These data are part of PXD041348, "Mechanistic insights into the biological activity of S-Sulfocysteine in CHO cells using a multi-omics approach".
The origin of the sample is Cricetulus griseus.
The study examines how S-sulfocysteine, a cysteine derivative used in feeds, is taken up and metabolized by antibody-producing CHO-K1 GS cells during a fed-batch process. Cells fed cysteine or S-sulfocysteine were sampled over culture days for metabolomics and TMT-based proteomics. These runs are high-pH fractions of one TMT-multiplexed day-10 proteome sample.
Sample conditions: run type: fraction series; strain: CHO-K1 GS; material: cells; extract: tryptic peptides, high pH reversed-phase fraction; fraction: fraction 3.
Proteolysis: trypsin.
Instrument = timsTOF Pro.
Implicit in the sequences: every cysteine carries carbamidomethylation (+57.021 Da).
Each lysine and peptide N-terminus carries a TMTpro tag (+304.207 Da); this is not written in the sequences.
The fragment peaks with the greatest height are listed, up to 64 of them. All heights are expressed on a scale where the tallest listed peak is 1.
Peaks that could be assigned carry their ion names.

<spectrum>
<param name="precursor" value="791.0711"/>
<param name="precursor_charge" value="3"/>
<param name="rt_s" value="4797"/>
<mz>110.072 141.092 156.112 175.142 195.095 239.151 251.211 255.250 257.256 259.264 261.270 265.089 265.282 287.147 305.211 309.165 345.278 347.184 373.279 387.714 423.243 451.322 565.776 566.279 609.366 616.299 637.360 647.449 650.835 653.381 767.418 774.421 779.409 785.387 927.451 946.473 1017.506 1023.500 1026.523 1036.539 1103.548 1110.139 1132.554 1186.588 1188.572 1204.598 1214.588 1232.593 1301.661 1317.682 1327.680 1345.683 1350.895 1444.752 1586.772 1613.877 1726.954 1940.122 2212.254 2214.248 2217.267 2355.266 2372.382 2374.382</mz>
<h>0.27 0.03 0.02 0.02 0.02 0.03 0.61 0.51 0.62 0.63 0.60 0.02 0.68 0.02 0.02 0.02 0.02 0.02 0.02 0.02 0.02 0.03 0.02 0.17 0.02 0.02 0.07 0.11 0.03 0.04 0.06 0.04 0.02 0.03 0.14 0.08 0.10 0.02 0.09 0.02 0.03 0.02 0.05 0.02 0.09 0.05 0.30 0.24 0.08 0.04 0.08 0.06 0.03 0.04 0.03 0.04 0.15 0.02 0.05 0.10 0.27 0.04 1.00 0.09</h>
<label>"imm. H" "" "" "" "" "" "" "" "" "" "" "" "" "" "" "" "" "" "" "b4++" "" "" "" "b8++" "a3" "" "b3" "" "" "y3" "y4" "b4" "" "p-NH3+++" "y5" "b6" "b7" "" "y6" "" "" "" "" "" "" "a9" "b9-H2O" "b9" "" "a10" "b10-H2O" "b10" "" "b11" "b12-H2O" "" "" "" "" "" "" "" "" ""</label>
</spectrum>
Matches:
  FNAHGDANTIVCNSKD [99%]
Modified residues: only the fixed ones; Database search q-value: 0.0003; From protein: Galectin-1 (LGALS1, P48538); Measured neutral mass: 2370.191 Da; Order not shown by the fragments: F1-A3, G5-D6, S14-D16